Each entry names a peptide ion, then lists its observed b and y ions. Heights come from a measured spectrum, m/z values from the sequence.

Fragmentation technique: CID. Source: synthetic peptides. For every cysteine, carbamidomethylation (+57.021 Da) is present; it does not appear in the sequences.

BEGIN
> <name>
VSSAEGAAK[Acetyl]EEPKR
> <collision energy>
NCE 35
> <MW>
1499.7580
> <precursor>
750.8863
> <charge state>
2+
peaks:
> [274.140, 0.02] b(3)
> [303.214, 0.01] y(2)
> [345.177, 0.02] b(4)
> [400.267, 0.69] y(3)
> [450.251, 0.04] y(7)^2+
> [474.219, 0.05] b(5)
> [485.769, 0.03] y(8)^2+
> [486.735, 0.04] b(10)^2+
> [514.280, 0.12] y(9)^2+
> [529.309, 0.40] y(4)
> [531.241, 0.02] b(6)
> [578.801, 0.12] y(10)^2+
> [599.783, 0.01] b(12)^2+
> [602.278, 0.06] b(7)
> [614.320, 0.27] y(11)^2+
> [657.836, 0.41] y(12)^2+
> [658.352, 0.69] y(5)
> [663.830, 0.01] b(13)^2+
> [673.315, 0.06] b(8)
> [701.352, 0.25] y(13)^2+
> [828.457, 0.50] y(6)
> [843.421, 0.08] b(9)
> [899.495, 0.70] y(7)
> [970.532, 0.24] y(8)
> [972.463, 0.12] b(10)
> [1027.553, 1.00] y(9)
> [1101.506, 0.19] b(11)
> [1156.596, 0.18] y(10)
> [1227.633, 0.05] y(11)
> [1314.665, 0.06] y(12)
> [1326.654, 0.05] b(13)
END

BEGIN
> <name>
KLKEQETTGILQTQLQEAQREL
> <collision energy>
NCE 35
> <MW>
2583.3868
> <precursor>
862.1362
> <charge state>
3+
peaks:
> [370.281, 0.05] b(3)
> [417.246, 0.45] y(3)
> [429.240, 0.05] b(7)^2+
> [479.764, 0.08] b(8)^2+
> [493.767, 0.05] y(8)^2+
> [499.324, 0.05] b(4)
> [545.304, 0.34] y(4)
> [564.817, 0.11] b(10)^2+
> [608.320, 0.08] y(10)^2+
> [616.341, 0.76] y(5)
> [621.359, 0.16] b(11)^2+
> [627.382, 0.11] b(5)
> [672.349, 0.13] y(11)^2+
> [685.388, 0.47] b(12)^2+
> [728.891, 0.13] y(12)^2+
> [735.912, 0.29] b(13)^2+
> [745.384, 0.68] y(6)
> [756.425, 0.16] b(6)
> [785.433, 0.11] y(13)^2+
> [799.941, 0.63] b(14)^2+
> [813.944, 0.05] y(14)^2+
> [856.483, 0.08] b(15)^2+
> [873.442, 0.53] y(7)
> [920.512, 0.79] b(16)^2+
> [958.520, 0.16] b(8)
> [979.513, 0.21] y(17)^2+
> [985.034, 0.47] b(17)^2+
> [986.527, 0.66] y(8)
> [1015.542, 0.05] b(9)
> [1020.552, 0.82] b(18)^2+
> [1043.542, 0.05] y(18)^2+
> [1084.582, 1.00] b(19)^2+
> [1114.585, 0.24] y(9)
> [1128.626, 0.26] b(10)
> [1162.632, 0.55] b(20)^2+
> [1172.111, 0.05] y(20)^2+
> [1215.633, 0.37] y(10)
> [1227.153, 0.24] b(21)^2+
> [1228.653, 0.08] y(21)^2+
> [1241.710, 0.26] b(11)
> [1343.691, 0.16] y(11)
> [1369.769, 0.11] b(12)
> [1456.775, 0.08] y(12)
> [1470.816, 0.05] b(13)
> [1626.881, 0.03] y(14)
END

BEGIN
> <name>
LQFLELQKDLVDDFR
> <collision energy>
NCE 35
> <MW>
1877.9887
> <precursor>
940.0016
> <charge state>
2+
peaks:
> [322.187, 1.00] y(2)
> [389.218, 0.16] b(3)
> [437.214, 0.34] y(3)
> [440.214, 0.02] y(7)^2+
> [500.795, 0.09] b(8)^2+
> [502.302, 0.07] b(4)
> [504.261, 0.02] y(8)^2+
> [552.241, 0.29] y(4)
> [558.308, 0.07] b(9)^2+
> [568.291, 0.02] y(9)^2+
> [614.850, 0.02] b(10)^2+
> [624.833, 0.02] y(10)^2+
> [631.345, 0.18] b(5)
> [651.310, 0.29] y(5)
> [744.429, 0.04] b(6)
> [745.896, 0.04] y(12)^2+
> [764.394, 0.83] y(6)
> [779.412, 0.02] b(13)^2+
> [819.430, 0.07] y(13)^2+
> [852.946, 0.02] b(14)^2+
> [872.488, 0.37] b(7)
> [879.421, 0.58] y(7)
> [883.460, 0.02] y(14)^2+
> [1000.583, 0.25] b(8)
> [1007.516, 0.52] y(8)
> [1115.609, 0.50] b(9)
> [1228.694, 0.16] b(10)
> [1248.658, 0.09] y(10)
> [1327.762, 0.26] b(11)
> [1377.701, 0.03] y(11)
> [1442.789, 0.24] b(12)
> [1557.816, 0.63] b(13)
> [1637.853, 0.10] y(13)
> [1704.884, 0.04] b(14)
END

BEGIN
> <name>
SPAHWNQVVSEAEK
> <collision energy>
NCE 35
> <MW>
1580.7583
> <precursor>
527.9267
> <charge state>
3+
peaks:
> [331.671, 0.07] y(6)^2+
> [347.193, 0.04] y(3)
> [381.206, 0.03] y(7)^2+
> [393.188, 0.03] b(4)
> [411.188, 0.28] b(7)^2+
> [445.235, 0.02] y(8)^2+
> [460.722, 0.76] b(8)^2+
> [476.235, 0.03] y(4)
> [502.256, 0.05] y(9)^2+
> [510.257, 0.12] b(9)^2+
> [553.773, 0.02] b(10)^2+
> [563.267, 0.32] y(5)
> [662.336, 1.00] y(6)
> [663.826, 0.26] y(11)^2+
> [693.310, 0.03] b(6)
> [699.344, 0.04] y(12)^2+
> [718.334, 0.02] b(13)^2+
> [761.404, 0.18] y(7)
> [821.369, 0.11] b(7)
> [920.437, 0.05] b(8)
END

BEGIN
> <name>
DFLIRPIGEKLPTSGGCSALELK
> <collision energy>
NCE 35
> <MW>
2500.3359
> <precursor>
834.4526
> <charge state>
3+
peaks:
> [260.197, 0.05] y(2)
> [263.103, 0.04] b(2)
> [330.700, 0.02] y(6)^2+
> [371.716, 0.02] b(6)^2+
> [376.187, 0.08] b(3)
> [389.239, 0.02] y(3)
> [410.715, 0.01] y(7)^2+
> [428.258, 0.02] b(7)^2+
> [456.769, 0.01] b(8)^2+
> [489.271, 0.03] b(4)
> [502.324, 0.04] y(4)
> [521.290, 0.02] b(9)^2+
> [561.777, 0.02] y(11)^2+
> [573.361, 0.02] y(5)
> [585.338, 0.08] b(10)^2+
> [610.303, 0.50] y(12)^2+
> [641.880, 0.89] b(11)^2+
> [645.372, 0.19] b(5)
> [660.393, 0.03] y(6)
> [666.845, 0.19] y(13)^2+
> [690.406, 0.05] b(12)^2+
> [730.893, 0.03] y(14)^2+
> [740.930, 0.04] b(13)^2+
> [742.425, 0.01] b(6)
> [784.446, 0.07] b(14)^2+
> [795.414, 0.18] y(15)^2+
> [812.956, 0.10] b(15)^2+
> [820.423, 0.06] y(7)
> [823.925, 0.04] y(16)^2+
> [855.509, 0.13] b(7)
> [877.445, 0.09] y(8)
> [880.467, 0.01] y(17)^2+
> [912.530, 0.04] b(8)
> [928.993, 0.04] y(18)^2+
> [934.466, 0.28] y(9)
> [964.999, 0.02] b(18)^2+
> [1000.517, 0.06] b(19)^2+
> [1007.044, 0.02] y(19)^2+
> [1021.498, 0.26] y(10)
> [1041.573, 0.26] b(9)
> [1057.059, 0.04] b(20)^2+
> [1063.586, 0.05] y(20)^2+
> [1120.128, 0.03] y(21)^2+
> [1121.580, 0.40] b(21)^2+
> [1122.546, 0.27] y(11)
> [1169.668, 0.30] b(10)
> [1178.122, 0.15] b(22)^2+
> [1219.599, 1.00] y(12)
> [1282.752, 0.33] b(11)
> [1332.683, 0.06] y(13)
END

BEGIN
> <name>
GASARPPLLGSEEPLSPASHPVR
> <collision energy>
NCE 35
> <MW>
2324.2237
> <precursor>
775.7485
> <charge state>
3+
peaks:
> [254.653, 0.01] y(4)^2+
> [274.187, 0.02] y(2)
> [287.135, 0.01] b(4)
> [298.169, 0.07] y(5)^2+
> [371.240, 0.16] y(3)
> [382.214, 0.10] y(7)^2+
> [425.730, 0.22] y(8)^2+
> [432.259, 0.04] b(9)^2+
> [443.236, 0.23] b(5)
> [460.769, 0.05] b(10)^2+
> [482.272, 0.03] y(9)^2+
> [504.285, 0.06] b(11)^2+
> [508.299, 0.11] y(4)
> [530.799, 0.76] y(10)^2+
> [540.289, 0.15] b(6)
> [568.807, 0.18] b(12)^2+
> [595.331, 0.19] y(5)
> [633.328, 0.43] b(13)^2+
> [637.342, 0.03] b(7)
> [659.841, 0.07] y(12)^2+
> [666.368, 0.10] y(6)
> [681.854, 0.12] b(14)^2+
> [703.357, 0.17] y(13)^2+
> [731.868, 0.10] y(14)^2+
> [738.396, 0.37] b(15)^2+
> [750.426, 0.18] b(8)
> [763.421, 1.00] y(7)
> [781.912, 0.02] b(16)^2+
> [788.410, 0.02] y(15)^2+
> [830.439, 0.02] b(17)^2+
> [844.952, 0.04] y(16)^2+
> [850.453, 0.35] y(8)
> [863.510, 0.18] b(9)
> [865.957, 0.06] b(18)^2+
> [893.478, 0.07] y(17)^2+
> [909.473, 0.09] b(19)^2+
> [920.531, 0.12] b(10)
> [942.005, 0.18] y(18)^2+
> [963.537, 0.14] y(9)
> [978.003, 0.28] b(20)^2+
> [1007.563, 0.08] b(11)
> [1020.055, 0.04] y(19)^2+
> [1026.529, 0.03] b(21)^2+
> [1055.574, 0.06] y(20)^2+
> [1060.590, 0.73] y(10)
> [1076.063, 0.16] b(22)^2+
> [1099.090, 0.01] y(21)^2+
> [1134.608, 0.02] y(22)^2+
> [1136.606, 0.17] b(12)
> [1189.632, 0.07] y(11)
> [1265.648, 0.50] b(13)
> [1462.729, 0.02] y(14)
> [1475.785, 0.03] b(15)
> [1562.817, 0.03] b(16)
END

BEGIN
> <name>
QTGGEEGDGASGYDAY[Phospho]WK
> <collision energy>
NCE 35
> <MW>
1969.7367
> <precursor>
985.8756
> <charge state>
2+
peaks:
> [333.192, 0.19] y(2)
> [344.156, 0.01] b(4)
> [473.199, 0.06] b(5)
> [570.724, 0.01] y(9)^2+
> [576.222, 0.40] y(3)
> [599.234, 0.11] y(10)^2+
> [602.242, 0.09] b(6)
> [647.259, 0.43] y(4)
> [656.748, 0.02] y(11)^2+
> [659.263, 0.07] b(7)
> [685.258, 0.03] y(12)^2+
> [749.780, 0.09] y(13)^2+
> [762.286, 0.65] y(5)
> [774.290, 0.16] b(8)
> [814.301, 0.29] y(14)^2+
> [831.312, 0.04] b(9)
> [842.812, 0.03] y(15)^2+
> [871.323, 0.28] y(16)^2+
> [902.349, 0.09] b(10)
> [921.846, 0.45] y(17)^2+
> [925.349, 0.22] y(6)
> [989.381, 0.02] b(11)
> [1046.402, 0.03] b(12)
> [1069.403, 1.00] y(8)
> [1140.440, 0.18] y(9)
> [1197.461, 0.78] y(10)
> [1209.465, 0.10] b(13)
> [1312.488, 0.24] y(11)
> [1324.492, 0.11] b(14)
> [1369.510, 0.61] y(12)
> [1395.530, 0.06] b(15)
> [1498.552, 0.11] y(13)
> [1627.595, 0.02] y(14)
> [1638.559, 0.06] b(16)
> [1684.616, 0.03] y(15)
> [1741.638, 0.07] y(16)
> [1824.638, 0.09] b(17)
END

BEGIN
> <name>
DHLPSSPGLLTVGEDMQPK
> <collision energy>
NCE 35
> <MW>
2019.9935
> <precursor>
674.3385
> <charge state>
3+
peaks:
> [244.166, 0.12] y(2)
> [253.093, 0.02] b(2)
> [366.177, 0.03] b(3)
> [372.224, 0.06] y(3)
> [452.730, 0.08] b(9)^2+
> [502.740, 0.04] y(9)^2+
> [503.265, 0.04] y(4)
> [509.272, 0.10] b(10)^2+
> [550.262, 0.10] b(5)
> [559.282, 0.15] y(10)^2+
> [609.330, 0.23] b(12)^2+
> [615.824, 0.02] y(11)^2+
> [618.292, 0.05] y(5)
> [637.294, 0.04] b(6)
> [637.841, 0.17] b(13)^2+
> [644.334, 0.02] y(12)^2+
> [692.861, 0.02] y(13)^2+
> [702.362, 0.08] b(14)^2+
> [747.334, 0.09] y(6)
> [759.875, 0.05] b(15)^2+
> [779.893, 0.01] y(15)^2+
> [804.356, 0.47] y(7)
> [825.396, 0.20] b(16)^2+
> [828.419, 0.03] y(16)^2+
> [884.961, 0.02] y(17)^2+
> [889.425, 1.00] b(17)^2+
> [903.424, 0.09] y(8)
> [904.452, 0.14] b(9)
> [937.951, 0.02] b(18)^2+
> [1004.472, 0.08] y(9)
> [1017.536, 0.04] b(10)
> [1118.584, 0.02] b(11)
> [1217.652, 0.01] b(12)
END

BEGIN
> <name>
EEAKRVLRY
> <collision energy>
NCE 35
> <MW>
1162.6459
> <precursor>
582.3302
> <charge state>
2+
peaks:
> [338.182, 0.02] y(2)
> [353.722, 0.04] y(5)^2+
> [417.769, 0.02] y(6)^2+
> [451.266, 0.04] y(3)
> [453.288, 0.71] y(7)^2+
> [491.793, 1.00] b(8)^2+
> [517.809, 0.51] y(8)^2+
> [550.335, 0.24] y(4)
> [614.326, 0.02] b(5)
> [713.394, 0.02] b(6)
> [826.478, 0.04] b(7)
END

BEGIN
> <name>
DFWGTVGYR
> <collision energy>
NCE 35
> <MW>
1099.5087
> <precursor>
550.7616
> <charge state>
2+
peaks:
> [175.119, 0.06] y(1)
> [247.640, 0.03] y(4)^2+
> [263.103, 0.28] b(2)
> [338.182, 0.17] y(2)
> [395.204, 0.49] y(3)
> [419.714, 0.76] y(7)^2+
> [449.182, 0.43] b(3)
> [493.248, 0.09] y(8)^2+
> [494.272, 0.20] y(4)
> [506.203, 0.14] b(4)
> [595.320, 0.19] y(5)
> [607.251, 0.12] b(5)
> [652.341, 1.00] y(6)
> [706.320, 0.20] b(6)
> [763.341, 0.10] b(7)
> [838.421, 0.82] y(7)
> [926.404, 0.06] b(8)
END

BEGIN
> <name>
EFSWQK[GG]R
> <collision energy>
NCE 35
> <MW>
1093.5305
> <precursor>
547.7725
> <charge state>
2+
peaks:
> [175.119, 0.21] y(1)
> [277.118, 0.15] b(2)
> [364.150, 0.05] b(3)
> [366.201, 0.31] y(4)^2+
> [409.717, 1.00] y(5)^2+
> [417.257, 0.63] y(2)
> [460.717, 0.02] b(6)^2+
> [483.251, 0.25] y(6)^2+
> [678.288, 0.05] b(5)
> [731.395, 0.33] y(4)
> [818.427, 0.75] y(5)
> [920.426, 0.07] b(6)
END